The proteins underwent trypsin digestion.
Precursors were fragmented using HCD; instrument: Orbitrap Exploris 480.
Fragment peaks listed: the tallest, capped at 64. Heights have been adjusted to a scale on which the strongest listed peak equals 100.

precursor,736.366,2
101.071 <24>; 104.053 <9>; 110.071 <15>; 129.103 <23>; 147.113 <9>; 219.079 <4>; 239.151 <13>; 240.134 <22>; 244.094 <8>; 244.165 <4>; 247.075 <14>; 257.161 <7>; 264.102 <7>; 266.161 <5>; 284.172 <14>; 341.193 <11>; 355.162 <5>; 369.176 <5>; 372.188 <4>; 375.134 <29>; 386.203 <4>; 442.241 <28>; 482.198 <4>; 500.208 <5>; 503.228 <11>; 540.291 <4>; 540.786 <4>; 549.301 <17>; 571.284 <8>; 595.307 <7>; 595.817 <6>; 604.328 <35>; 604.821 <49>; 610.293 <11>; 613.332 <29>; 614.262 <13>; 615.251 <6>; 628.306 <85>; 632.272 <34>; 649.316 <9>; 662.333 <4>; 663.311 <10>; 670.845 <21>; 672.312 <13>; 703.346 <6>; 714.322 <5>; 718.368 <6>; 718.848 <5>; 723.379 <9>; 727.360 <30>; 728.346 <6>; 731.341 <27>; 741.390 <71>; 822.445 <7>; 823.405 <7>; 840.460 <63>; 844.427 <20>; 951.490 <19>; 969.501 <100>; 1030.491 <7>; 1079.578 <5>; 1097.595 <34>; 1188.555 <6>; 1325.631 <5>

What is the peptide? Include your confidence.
{"MDQKEVIGETGHK": 0.99}

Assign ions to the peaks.
101.071 [imm. Q], 104.053 [imm. M], 110.071 [imm. H], 129.103 [y_1-H2O], 147.113 [y_1], 219.079 [a_2], 244.094 [int DQ], 247.075 [b_2], 257.161 [int QK], 266.161 [y_2-H2O], 284.172 [y_2], 341.193 [y_3], 372.188 [int DQK], 375.134 [b_3], 386.203 [int QKE], 442.241 [y_4], 503.228 [b_4], 540.786 [y_10-NH3^2+], 549.301 [y_10^2+], 571.284 [y_5], 604.328 [y_11-H2O^2+], 604.821 [y_11-NH3^2+], 610.293 [y_6-H2O], 613.332 [y_11^2+], 614.262 [b_5-H2O], 615.251 [b_5-NH3], 628.306 [y_6], 632.272 [b_5], 662.333 [y_12-NH3^2+], 663.311 [b_12^2+], 670.845 [y_12^2+], 703.346 [a_6], 723.379 [y_7-H2O], 727.360 [parent-H2O^2+], 731.341 [b_6], 741.390 [y_7], 822.445 [y_8-H2O], 840.460 [y_8], 844.427 [b_7], 951.490 [y_9-H2O], 969.501 [y_9], 1030.491 [b_9], 1079.578 [y_10-H2O], 1097.595 [y_10], 1188.555 [b_11]

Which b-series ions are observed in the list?
b2, b3, b4, b5, b6, b7, b9, b11 and b12.

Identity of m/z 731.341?
The peak at m/z 731.341 comes from b_6, that is, the first 6 residues (MDQKEV), charge 1+.

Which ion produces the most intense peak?
m/z 969.501 is due to y_9, that is, the last 9 residues (EVIGETGHK), charge 1+.

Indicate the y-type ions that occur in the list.
y1, y2, y3, y4, y5, y6, y7, y8, y9, y10, y11 and y12.